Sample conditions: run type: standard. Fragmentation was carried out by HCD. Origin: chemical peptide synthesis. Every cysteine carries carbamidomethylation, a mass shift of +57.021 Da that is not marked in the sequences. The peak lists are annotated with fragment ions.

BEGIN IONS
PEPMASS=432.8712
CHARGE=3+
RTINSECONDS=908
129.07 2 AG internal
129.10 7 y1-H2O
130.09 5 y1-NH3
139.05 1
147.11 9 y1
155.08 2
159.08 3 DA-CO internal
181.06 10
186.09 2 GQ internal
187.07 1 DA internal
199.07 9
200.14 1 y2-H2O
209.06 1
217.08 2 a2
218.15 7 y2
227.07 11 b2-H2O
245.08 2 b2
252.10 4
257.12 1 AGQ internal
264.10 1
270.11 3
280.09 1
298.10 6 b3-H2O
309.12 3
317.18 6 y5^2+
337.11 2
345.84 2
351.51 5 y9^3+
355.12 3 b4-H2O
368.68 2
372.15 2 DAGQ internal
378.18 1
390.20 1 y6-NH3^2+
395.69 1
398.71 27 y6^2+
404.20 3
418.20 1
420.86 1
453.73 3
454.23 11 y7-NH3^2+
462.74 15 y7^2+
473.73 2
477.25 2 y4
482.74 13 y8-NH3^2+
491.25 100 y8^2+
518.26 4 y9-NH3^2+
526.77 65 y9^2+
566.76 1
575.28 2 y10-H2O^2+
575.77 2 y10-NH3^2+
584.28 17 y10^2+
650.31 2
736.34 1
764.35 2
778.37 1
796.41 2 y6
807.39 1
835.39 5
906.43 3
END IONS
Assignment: EDAGQYRCVAK
P(correct): 0.99
Mods: only the fixed ones | Elemental formula: C53H85N17O19S | Precursor mass error: -0.8 ppm | Intensity explained: 82% | Bond coverage: 9 of 10 | Measured neutral mass: 1295.592 Da